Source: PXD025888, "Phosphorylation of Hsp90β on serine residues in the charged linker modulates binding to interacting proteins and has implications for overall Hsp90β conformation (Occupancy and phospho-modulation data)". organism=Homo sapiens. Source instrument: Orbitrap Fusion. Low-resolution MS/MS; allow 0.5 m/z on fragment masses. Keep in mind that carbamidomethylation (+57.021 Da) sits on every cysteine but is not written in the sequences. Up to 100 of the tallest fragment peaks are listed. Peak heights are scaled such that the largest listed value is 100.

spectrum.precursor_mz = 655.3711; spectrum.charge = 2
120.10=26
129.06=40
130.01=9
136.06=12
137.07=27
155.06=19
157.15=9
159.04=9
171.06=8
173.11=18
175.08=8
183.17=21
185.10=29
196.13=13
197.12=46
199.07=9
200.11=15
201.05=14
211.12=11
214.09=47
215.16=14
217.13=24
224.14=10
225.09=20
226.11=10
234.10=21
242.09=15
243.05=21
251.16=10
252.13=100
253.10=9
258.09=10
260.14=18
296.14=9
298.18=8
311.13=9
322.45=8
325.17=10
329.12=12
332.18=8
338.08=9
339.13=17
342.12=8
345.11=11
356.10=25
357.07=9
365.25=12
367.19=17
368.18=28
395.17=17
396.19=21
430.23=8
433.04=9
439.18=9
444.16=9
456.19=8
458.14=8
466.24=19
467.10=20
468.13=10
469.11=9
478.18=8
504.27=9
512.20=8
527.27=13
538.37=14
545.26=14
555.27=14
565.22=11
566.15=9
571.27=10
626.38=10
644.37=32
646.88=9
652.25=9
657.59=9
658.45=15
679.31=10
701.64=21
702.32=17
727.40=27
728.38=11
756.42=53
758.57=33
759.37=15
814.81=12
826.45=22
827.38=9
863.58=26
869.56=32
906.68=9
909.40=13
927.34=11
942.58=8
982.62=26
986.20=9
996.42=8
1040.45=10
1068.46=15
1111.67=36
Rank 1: QLNQVNFTLPK[+8.0142] (prob. 99%)
Mods: a heavy SILAC label on K11
Molecular formula: C53[13C]6H96N14[15N]2O17
Mass error: -0.4 ppm
Explained intensity: 32%
Measured neutral mass: 1308.728 Da
Residues the ladder does not order: Q1-L2, N6-T8
Fragment annotation:
  120.10 imm F
  137.07 y1-H2O
  155.06 y1
  214.09 a2
  224.14 b2-H2O
  225.09 b2-NH3
  234.10 y2-H2O
  242.09 b2
  252.13 y2
  338.08 b3-H2O
  339.13 b3-NH3
  356.10 b3
  357.07 b3 iso1
  365.25 y3
  456.19 a4
  466.24 y4 or b4-H2O
  467.10 b4-NH3
  565.22 b5-H2O
  679.31 b6-H2O
  727.40 y6
  728.38 y6 iso1
  826.45 y7
  927.34 b8-H2O
  1040.45 b9-H2O
  1068.46 y9